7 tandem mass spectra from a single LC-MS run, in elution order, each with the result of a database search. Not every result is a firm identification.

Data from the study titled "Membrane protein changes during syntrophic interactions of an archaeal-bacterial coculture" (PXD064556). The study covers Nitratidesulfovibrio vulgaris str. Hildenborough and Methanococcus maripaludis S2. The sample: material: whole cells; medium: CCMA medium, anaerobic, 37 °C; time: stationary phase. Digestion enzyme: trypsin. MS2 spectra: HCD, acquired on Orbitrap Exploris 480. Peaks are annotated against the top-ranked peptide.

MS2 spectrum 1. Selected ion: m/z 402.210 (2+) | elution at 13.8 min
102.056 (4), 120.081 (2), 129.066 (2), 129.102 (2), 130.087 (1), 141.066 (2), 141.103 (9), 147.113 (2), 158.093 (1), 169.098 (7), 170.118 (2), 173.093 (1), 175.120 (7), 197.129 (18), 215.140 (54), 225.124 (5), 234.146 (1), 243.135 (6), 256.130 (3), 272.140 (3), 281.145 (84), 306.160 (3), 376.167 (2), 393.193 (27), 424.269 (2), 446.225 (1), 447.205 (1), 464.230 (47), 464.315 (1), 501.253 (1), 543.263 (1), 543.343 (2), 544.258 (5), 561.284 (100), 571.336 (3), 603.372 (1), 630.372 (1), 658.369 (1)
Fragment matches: 175.120 = y1 +R; 306.160 = y2 +M; 393.193 = y3 +S; 464.230 = y4 +A; 561.284 = y5 +P; 281.145 = y5²⁺; 243.135 = b2 +EL; 158.093 = y1-NH3; 376.167 = y3-NH3; 446.225 = y4-H2O; 447.205 = y4-NH3; 544.258 = y5-NH3; 272.140 = y5-H2O²⁺; 225.124 = b2-H2O; 102.056 = a1; 215.140 = a2; 141.103 = int PA-CO; 169.098 = int PA; 256.130 = int PAS
Rank 1: ELPASMR
Posterior probability: 0.99
Molecular formula: C33H58N10O11S

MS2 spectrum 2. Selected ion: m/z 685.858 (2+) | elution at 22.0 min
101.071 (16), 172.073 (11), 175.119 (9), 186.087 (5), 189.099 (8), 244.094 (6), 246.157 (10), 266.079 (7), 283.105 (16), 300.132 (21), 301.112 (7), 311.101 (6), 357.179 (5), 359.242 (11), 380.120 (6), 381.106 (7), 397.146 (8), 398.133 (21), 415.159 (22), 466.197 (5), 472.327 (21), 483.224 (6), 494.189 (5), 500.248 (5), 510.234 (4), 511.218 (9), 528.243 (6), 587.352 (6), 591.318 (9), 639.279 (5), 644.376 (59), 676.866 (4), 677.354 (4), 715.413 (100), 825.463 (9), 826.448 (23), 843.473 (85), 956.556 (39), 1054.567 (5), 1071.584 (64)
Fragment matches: 175.119 = y1 +R; 246.157 = y2 +A; 359.242 = y3 +I; 472.327 = y4 +I; 587.352 = y5 +D; 644.376 = y6 +G; 715.413 = y7 +A; 843.473 = y8 +Q; 956.556 = y9 +L; 1071.584 = y10 +D; 172.073 = b2 +NG; 300.132 = b3 +Q; 415.159 = b4 +D; 528.243 = b5 +L; 825.463 = y8-H2O; 826.448 = y8-NH3; 1054.567 = y10-NH3; 591.318 = y11-H2O²⁺; 283.105 = b3-NH3; 397.146 = b4-H2O; 398.133 = b4-NH3; 510.234 = b5-H2O; 511.218 = b5-NH3; 639.279 = b6-NH3; 500.248 = a5; 186.087 = int GQ; 244.094 = int QD; 357.179 = int QDL; 101.071 = immonium Q
Rank 1: NGQDLQAGDIIAR
Posterior probability: 0.99
Molecular formula: C56H95N19O21

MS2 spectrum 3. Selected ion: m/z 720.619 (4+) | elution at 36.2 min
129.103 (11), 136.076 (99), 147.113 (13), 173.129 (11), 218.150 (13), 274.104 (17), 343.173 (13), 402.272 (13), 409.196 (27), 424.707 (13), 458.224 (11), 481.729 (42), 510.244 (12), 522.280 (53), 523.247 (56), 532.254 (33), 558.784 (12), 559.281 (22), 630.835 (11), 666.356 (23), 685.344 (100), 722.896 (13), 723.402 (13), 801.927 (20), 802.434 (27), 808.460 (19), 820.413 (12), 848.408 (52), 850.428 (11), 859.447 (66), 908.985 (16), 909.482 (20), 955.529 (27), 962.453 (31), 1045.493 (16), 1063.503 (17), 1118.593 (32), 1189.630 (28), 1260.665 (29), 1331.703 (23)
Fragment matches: 147.113 = y1 +K; 218.150 = y2 +A; 402.272 = y4 +LA; 808.460 = y7 +YKD; 955.529 = y8 +F; 1118.593 = y9 +Y; 1189.630 = y10 +A; 1260.665 = y11 +A; 630.835 = y11²⁺; 1331.703 = y12 +A; 666.356 = y12²⁺; 722.896 = y13²⁺ +L; 801.927 = y15²⁺ +GT; 859.447 = y16²⁺ +D; 908.985 = y17²⁺ +V; 409.196 = b3 +RHD; 522.280 = b4 +I; 685.344 = b5 +Y; 343.173 = b5²⁺; 848.408 = b6 +Y; 424.707 = b6²⁺; 962.453 = b7 +N; 481.729 = b7²⁺; 1063.503 = b8 +T; 532.254 = b8²⁺; 129.103 = y1-H2O; 1045.493 = b8-H2O; 523.247 = b8-H2O²⁺; 820.413 = a6; 274.104 = int DGT; 136.076 = immonium Y; 723.402 = y13²⁺ isotope; 802.434 = y15²⁺ isotope; 909.482 = y17²⁺ isotope
Rank 1: RHDIYYNTVDGTLAAAYFYKDLAAK
Posterior probability: 0.99
Molecular formula: C133H195N33O39

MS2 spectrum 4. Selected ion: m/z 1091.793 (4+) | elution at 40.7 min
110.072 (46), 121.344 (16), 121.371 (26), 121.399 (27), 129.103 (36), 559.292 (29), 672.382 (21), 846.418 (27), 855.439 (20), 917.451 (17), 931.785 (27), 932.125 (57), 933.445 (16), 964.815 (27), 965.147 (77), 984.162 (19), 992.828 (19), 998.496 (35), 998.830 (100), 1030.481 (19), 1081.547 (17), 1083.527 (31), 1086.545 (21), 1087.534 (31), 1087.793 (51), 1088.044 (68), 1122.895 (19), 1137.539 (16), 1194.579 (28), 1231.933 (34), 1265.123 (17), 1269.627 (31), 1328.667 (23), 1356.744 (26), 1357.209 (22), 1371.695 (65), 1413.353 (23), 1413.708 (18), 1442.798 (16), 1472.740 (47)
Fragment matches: 933.445 = y8; 1371.695 = y12; 1472.740 = y13 +T; 559.292 = b5; 672.382 = b6 +I; 1328.667 = b24²⁺; 931.785 = b25³⁺ +H; 964.815 = b26³⁺ +V; 998.496 = b27³⁺ +T; 846.418 = y15-NH3²⁺; 1087.534 = prec-NH3⁴⁺; 110.072 = immonium H; 932.125 = b25³⁺ isotope; 965.147 = b26³⁺ isotope; 998.830 = b27³⁺ isotope; 1087.793 = prec-NH3⁴⁺ isotope; 1088.044 = prec-NH3⁴⁺ 2nd isotope
Rank 1: KGEMIILVDDEDRENEGDLTIAAQHVTPEVINFMATHGR
Posterior probability: 0.60
Close rivals: something else, 0.40

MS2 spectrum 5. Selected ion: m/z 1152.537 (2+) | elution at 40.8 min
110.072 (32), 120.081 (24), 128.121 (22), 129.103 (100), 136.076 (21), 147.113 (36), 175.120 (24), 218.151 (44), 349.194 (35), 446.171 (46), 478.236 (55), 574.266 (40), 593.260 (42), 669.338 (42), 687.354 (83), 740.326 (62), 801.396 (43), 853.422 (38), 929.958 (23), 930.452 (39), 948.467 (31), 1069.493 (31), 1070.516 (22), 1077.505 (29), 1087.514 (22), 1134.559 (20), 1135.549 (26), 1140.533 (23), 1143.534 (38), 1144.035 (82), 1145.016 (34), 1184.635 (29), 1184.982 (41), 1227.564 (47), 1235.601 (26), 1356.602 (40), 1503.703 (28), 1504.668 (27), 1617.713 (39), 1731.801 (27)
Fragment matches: 147.113 = y1 +K; 218.151 = y2 +A; 349.194 = y3 +M; 478.236 = y4 +E; 593.260 = y5 +D; 740.326 = y6 +F; 853.422 = y7 +I; 1069.493 = y9 +SE; 1140.533 = y10 +A; 1227.564 = y11 +S; 1356.602 = y12 +E; 1503.703 = y13 +F; 1617.713 = y14 +N; 929.958 = y16²⁺ +KL; 446.171 = b5; 574.266 = b6 +K; 687.354 = b7 +L; 801.396 = b8 +N; 948.467 = b9 +F; 1077.505 = b10 +E; 1235.601 = b12 +SA; 129.103 = y1-H2O; 669.338 = b7-H2O; 930.452 = b9-H2O; 1143.534 = prec-H2O²⁺; 1144.035 = prec-NH3²⁺; 120.081 = immonium F
Rank 1: MGAGEKLNFESASEIFDEMAK
Posterior probability: 0.99
Molecular formula: C99H154N24O35S2

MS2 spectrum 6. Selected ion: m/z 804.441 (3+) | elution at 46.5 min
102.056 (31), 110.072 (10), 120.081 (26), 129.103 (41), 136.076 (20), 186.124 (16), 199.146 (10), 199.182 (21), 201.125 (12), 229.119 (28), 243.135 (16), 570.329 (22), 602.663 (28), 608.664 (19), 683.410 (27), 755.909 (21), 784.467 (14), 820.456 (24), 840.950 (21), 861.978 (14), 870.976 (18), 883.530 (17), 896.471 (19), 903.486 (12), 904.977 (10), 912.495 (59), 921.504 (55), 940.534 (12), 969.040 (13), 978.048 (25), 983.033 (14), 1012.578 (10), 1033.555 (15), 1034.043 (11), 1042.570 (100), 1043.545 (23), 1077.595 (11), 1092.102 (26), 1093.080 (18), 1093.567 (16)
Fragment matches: 940.534 = y8; 1077.595 = y9 +H; 755.909 = y14²⁺; 840.950 = y16²⁺ +GI; 904.977 = y17²⁺ +Q; 983.033 = y19²⁺ +GV; 1093.080 = y21²⁺ +GY; 896.471 = y17-NH3²⁺; 883.530 = b9-H2O; 199.182 = a2; 110.072 = immonium H; 120.081 = immonium F; 136.076 = immonium Y
Rank 1: LLGYGVQGIAGGTFHAFAYSLLR
Posterior probability: 0.90
Molecular formula: C114H171N29O29

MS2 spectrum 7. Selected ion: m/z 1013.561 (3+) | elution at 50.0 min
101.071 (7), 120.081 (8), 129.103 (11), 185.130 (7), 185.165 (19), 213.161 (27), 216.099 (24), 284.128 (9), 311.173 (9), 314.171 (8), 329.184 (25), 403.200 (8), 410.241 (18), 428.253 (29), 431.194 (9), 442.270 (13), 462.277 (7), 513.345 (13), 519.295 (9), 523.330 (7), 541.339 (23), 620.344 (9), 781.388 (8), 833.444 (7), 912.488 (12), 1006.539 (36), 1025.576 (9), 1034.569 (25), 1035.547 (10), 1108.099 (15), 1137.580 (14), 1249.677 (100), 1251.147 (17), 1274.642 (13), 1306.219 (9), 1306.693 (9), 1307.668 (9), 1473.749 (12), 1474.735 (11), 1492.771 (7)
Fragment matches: 462.277 = y4; 519.295 = y5 +G; 620.344 = y6 +T; 1006.539 = y10; 1137.580 = y11 +M; 1274.642 = y12 +H; 1473.749 = y14 +AQ; 1034.569 = y20²⁺; 1108.099 = y21²⁺ +F; 213.161 = b2 +VL; 428.253 = b4 +SQ; 541.339 = b5 +L; 129.103 = y1-H2O; 410.241 = b4-H2O; 523.330 = b5-H2O; 185.165 = a2; 513.345 = a5; 185.130 = int IA; 216.099 = int SQ; 284.128 = int PAD; 311.173 = int LSQ-H2O; 329.184 = int LSQ; 403.200 = int FPAS; 431.194 = int PADF; 442.270 = int LSQL; 101.071 = immonium Q; 120.081 = immonium F
Rank 1: VLSQLPADFPASILIAQHMPAAFTGPFAK
Posterior probability: 0.90
Molecular formula: C143H220N34O37S